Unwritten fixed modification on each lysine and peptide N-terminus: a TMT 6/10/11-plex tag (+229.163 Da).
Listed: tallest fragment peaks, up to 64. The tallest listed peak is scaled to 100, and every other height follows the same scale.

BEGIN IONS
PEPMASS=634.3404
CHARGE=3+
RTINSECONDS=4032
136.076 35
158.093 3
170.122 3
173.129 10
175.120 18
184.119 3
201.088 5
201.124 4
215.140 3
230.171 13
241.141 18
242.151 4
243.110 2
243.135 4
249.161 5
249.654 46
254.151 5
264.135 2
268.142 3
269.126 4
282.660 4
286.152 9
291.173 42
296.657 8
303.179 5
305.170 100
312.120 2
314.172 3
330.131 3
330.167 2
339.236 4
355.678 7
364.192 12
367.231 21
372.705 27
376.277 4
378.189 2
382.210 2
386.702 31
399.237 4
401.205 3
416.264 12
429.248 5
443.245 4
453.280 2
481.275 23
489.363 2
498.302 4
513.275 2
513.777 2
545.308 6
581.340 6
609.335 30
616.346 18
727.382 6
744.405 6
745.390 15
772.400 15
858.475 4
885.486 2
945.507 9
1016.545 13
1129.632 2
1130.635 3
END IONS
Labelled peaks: 175.120 (y1) | 303.179 (y2) | 416.264 (y3) | 545.308 (y4) | 616.346 (y5) | 745.390 (y6) | 858.475 (y7) | 945.507 (y8) | 1016.545 (y9) | 1129.632 (y10) | 367.231 (b1) | 184.119 (b1++) | 481.275 (b2) | 241.141 (b2++) | 609.335 (b3) | 305.170 (b3++) | 772.400 (b4) | 386.702 (b4++) | 885.486 (b5) | 443.245 (b5++) | 158.093 (y1-NH3) | 286.152 (y2-NH3) | 399.237 (y3-NH3) | 727.382 (y6-H2O) | 364.192 (y6-H2O++) | 296.657 (b3-NH3++) | 378.189 (b4-NH3++) | 513.275 (b7-H2O++) | 339.236 (a1) | 453.280 (a2) | 581.340 (a3) | 744.405 (a4) | 173.129 (int. SL-CO) | 201.088 (int. EA) | 201.124 (int. SL) | 215.140 (int. LE-CO) | 242.151 (int. LQ) | 243.110 (int. NQ) | 243.135 (int. LE) | 312.120 (int. EAE-H2O) | 314.172 (int. LEA) | 330.131 (int. EAE) | 330.167 (int. SLE) | 401.205 (int. ASLE) | 136.076 (immonium Y) | 230.171 (intact tag) | 513.777 (b7-H2O++ isotope) | 1130.635 (y10 isotope)
Match: HNQYIASLEAELQR, 99%
Chemical formula: C80[13C]4H134N23[15N]O26
Monoisotopic mass: 1900.0006 Da
Precursor error: -0.6 ppm
Intensity explained: 76%
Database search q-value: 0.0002
Protein's organism: Drosophila melanogaster
Stretches of unproven order: none

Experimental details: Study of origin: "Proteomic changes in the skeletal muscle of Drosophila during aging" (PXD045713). The sample derives from Drosophila melanogaster. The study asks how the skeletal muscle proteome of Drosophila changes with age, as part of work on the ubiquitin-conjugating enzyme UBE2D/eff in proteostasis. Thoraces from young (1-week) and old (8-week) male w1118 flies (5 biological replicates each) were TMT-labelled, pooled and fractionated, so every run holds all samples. Conditions of this sample: run type: fraction series; strain: w1118; material: thorax (skeletal muscle), male; mixed conditions: age 1 week and 8 weeks; fraction: 15. Digestion of the proteins employed trypsin. The instrument was Orbitrap Fusion, and the fragmentation method was HCD.